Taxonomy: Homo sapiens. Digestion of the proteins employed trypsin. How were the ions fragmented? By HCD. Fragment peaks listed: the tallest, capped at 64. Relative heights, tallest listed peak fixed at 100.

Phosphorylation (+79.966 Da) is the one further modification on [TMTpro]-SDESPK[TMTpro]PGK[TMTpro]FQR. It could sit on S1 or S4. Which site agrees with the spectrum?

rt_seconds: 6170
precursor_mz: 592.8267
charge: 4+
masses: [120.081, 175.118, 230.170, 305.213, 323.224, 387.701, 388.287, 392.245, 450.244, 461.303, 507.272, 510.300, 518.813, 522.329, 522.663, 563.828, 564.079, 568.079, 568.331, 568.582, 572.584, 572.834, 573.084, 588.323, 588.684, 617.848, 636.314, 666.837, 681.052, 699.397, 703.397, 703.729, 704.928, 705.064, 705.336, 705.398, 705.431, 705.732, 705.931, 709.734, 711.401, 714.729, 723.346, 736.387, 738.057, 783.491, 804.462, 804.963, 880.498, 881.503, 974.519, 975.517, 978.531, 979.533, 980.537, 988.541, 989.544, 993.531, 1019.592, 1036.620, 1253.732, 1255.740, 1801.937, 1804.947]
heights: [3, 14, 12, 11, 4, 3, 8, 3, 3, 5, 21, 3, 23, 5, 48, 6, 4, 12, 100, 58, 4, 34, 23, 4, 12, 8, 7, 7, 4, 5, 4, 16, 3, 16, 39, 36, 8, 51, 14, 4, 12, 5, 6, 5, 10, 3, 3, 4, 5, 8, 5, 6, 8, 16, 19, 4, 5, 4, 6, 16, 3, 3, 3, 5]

The observation of b1 at 392.245, b2 at 507.272 and b3 at 636.314 is consistent with S4 and inconsistent with S1. site: S4 | peptide: [TMTpro]-SDES[Phospho]PK[TMTpro]PGK[TMTpro]FQR.

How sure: firm, 99%
Fragment matches: 120.081 is imm. F, 175.118 is y1, 305.213 is intact tag, 392.245 is b1, 450.244 is y3, 507.272 is b2, 510.300 is y6-NH3++, 518.813 is y6++, 522.663 is y8+++, 568.331 is precursor-H3PO4++++, 568.582 is precursor-H3PO4++++ isotope, 588.323 is precursor-H2O++++, 617.848 is b6-H3PO4++, 636.314 is b3, 666.837 is b6++, 705.336 is b4-H3PO4, 783.491 is y8++, 1019.592 is y6-NH3, 1036.620 is y6